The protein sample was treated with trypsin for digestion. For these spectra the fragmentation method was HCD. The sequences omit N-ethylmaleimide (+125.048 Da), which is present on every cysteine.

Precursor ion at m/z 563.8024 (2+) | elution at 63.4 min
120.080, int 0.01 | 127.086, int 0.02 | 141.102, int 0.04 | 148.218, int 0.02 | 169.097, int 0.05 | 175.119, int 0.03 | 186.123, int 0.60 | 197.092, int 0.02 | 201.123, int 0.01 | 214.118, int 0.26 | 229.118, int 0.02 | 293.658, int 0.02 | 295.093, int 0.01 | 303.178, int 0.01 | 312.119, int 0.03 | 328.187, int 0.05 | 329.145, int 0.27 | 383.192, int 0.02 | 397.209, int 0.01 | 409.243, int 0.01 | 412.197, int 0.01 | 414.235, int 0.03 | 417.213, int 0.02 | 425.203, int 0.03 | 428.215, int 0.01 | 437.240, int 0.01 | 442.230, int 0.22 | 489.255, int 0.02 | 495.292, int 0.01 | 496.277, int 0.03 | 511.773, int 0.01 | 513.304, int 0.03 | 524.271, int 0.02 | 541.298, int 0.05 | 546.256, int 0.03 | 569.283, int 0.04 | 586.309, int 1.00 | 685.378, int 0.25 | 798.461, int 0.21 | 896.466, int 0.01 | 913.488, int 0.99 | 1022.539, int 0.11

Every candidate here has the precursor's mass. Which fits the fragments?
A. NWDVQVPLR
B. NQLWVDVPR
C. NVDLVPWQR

NVDLVPWQR, listed as C.

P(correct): 0.99
Annotated peaks: 175.119 = y1+, 186.123 = a2+, 197.092 = b2-NH3+, 201.123 = int. DL-CO, 214.118 = b2+, 229.118 = int. DL, 293.658 = y4++, 303.178 = y2+, 312.119 = b3-NH3+, 328.187 = int. VDL, 329.145 = b3+, 412.197 = int. PWQ, 414.235 = a4+, 425.203 = b4-NH3+, 442.230 = b4+, 489.255 = y3+, 513.304 = a5+, 524.271 = b5-NH3+, 541.298 = b5+, 569.283 = y4-NH3+, 586.309 = y4+, 685.378 = y5+, 798.461 = y6+, 896.466 = y7-NH3+, 913.488 = y7+